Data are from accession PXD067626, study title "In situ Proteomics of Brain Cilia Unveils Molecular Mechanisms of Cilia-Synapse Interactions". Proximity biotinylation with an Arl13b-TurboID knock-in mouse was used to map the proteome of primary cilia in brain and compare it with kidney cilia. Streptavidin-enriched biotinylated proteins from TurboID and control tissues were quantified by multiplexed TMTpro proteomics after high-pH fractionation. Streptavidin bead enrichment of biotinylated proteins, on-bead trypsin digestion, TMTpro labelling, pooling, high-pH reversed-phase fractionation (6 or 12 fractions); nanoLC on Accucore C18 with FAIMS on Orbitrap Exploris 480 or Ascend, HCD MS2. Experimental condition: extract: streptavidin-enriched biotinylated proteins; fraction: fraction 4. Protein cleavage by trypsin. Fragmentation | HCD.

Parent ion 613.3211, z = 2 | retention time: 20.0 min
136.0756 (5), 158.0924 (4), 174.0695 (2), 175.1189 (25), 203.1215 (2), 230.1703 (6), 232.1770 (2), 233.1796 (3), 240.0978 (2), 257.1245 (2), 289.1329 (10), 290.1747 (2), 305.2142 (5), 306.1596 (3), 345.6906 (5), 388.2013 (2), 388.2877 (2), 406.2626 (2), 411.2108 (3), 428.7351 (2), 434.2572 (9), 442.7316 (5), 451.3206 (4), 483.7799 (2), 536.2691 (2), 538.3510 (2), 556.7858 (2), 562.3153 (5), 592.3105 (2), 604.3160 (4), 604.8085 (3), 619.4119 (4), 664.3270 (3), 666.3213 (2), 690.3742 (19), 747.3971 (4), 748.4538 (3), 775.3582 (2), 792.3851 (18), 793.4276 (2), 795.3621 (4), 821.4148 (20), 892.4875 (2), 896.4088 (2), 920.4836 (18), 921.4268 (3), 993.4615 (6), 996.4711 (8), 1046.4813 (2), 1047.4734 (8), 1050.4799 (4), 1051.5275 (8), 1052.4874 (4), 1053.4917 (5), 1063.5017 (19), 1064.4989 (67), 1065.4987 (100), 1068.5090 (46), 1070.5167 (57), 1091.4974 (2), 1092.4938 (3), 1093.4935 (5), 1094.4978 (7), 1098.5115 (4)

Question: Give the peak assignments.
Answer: y1 = 175.1189, y2 = 306.1596, y4 = 536.2691, y5 = 664.3270, y6 = 792.3851, b1 = 434.2572, b2 = 562.3153, b3 = 690.3742, b4 = 821.4148, b5 = 920.4836, b6 = 1051.5275, y1-NH3 = 158.0924, y2-NH3 = 289.1329, y3-NH3 = 388.2013, y6-NH3 = 775.3582, a1 = 406.2626, a5 = 892.4875, p-H2O²⁺ = 604.3160, p-NH3²⁺ = 604.8085, whole tag = 305.2142

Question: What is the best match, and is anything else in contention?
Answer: [+304.2071]-EQQMVMR - 99%

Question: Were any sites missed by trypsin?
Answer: It has none.

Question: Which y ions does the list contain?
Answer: y1, y2, y4, y5 and y6.